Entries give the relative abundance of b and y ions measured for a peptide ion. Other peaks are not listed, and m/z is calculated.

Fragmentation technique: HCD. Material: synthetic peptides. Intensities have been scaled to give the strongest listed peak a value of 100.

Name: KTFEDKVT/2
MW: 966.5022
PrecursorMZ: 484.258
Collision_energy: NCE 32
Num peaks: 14
120.066 40 y1
219.134 33 y2
230.150 18 b2
347.229 12 y3
377.218 10 b3
424.729 53 b7++
462.256 12 y4
506.261 15 b4
591.298 30 y5
621.288 78 b5
738.367 38 y6
749.383 100 b6
839.415 30 y7
848.451 15 b7

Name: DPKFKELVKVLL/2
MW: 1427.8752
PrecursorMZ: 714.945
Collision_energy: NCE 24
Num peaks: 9
245.186 4 y2
472.349 4 y4
543.321 4 b9++
592.856 13 b10++
608.905 9 y10++
649.398 23 b11++
657.431 100 y11++
957.540 4 b8
1088.708 2 y9

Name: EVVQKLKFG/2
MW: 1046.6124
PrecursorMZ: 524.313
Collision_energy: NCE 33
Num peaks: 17
223.108 97 y2
229.118 100 b2
328.187 17 b3
351.203 60 y3
360.724 10 y6++
410.258 76 y7++
456.245 8 b4
459.792 23 y8++
464.287 39 y4
486.797 14 b8++
584.340 5 b5
592.382 81 y5
697.424 24 b6
720.440 62 y6
819.509 86 y7
825.519 9 b7
918.577 2 y8

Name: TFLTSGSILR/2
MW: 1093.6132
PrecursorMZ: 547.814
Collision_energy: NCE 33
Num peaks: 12
175.119 11 y1
249.123 56 b2
288.203 2 y2
362.207 8 b3
401.287 1 y3
463.255 2 b4
488.319 3 y4
545.341 20 y5
632.373 51 y6
733.420 100 y7
846.504 98 y8
993.573 2 y9

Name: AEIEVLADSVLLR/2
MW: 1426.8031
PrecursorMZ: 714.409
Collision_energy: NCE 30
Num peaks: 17
175.119 10 y1
201.087 47 b2
288.203 8 y2
314.171 26 b3
401.287 5 y3
443.214 33 b4
500.355 4 y4
542.282 18 b5
587.388 26 y5
614.369 3 y11++
655.366 5 b6
702.414 35 y6
773.452 80 y7
886.536 100 y8
985.604 48 y9
1114.647 40 y10
1227.731 8 y11

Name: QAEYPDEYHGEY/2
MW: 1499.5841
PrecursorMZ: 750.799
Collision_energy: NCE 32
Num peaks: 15
200.103 31 b2
329.146 43 b3
368.145 2 y3
492.209 2 b4
505.204 90 y4
586.730 15 y9++
651.251 13 y10++
660.262 3 b11++
668.267 20 y5
797.310 16 y6
912.337 15 y7
1009.390 100 y8
1172.453 20 y9
1301.496 10 y10
1372.533 5 y11

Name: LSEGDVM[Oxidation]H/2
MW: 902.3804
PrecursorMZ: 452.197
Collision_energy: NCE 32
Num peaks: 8
156.077 100 y1
201.123 43 b2
303.112 73 y2
402.181 33 y3
517.208 13 y4
574.229 68 y5
703.272 39 y6
790.304 78 y7

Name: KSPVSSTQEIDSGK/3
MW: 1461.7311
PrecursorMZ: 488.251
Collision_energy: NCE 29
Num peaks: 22
147.113 23 y1
157.097 3 b3++
204.134 16 y2
216.134 8 b2
250.147 4 b5++
291.166 57 y3
344.187 4 b7++
388.693 4 y7++
406.193 61 y4
412.255 25 b4
439.217 7 y8++
499.287 24 b5
519.277 70 y5
586.320 23 b6
630.309 17 b12++
648.320 100 y6
667.825 8 y13++
687.367 27 b7
776.378 37 y7
815.426 12 b8
877.426 18 y8
944.468 10 b9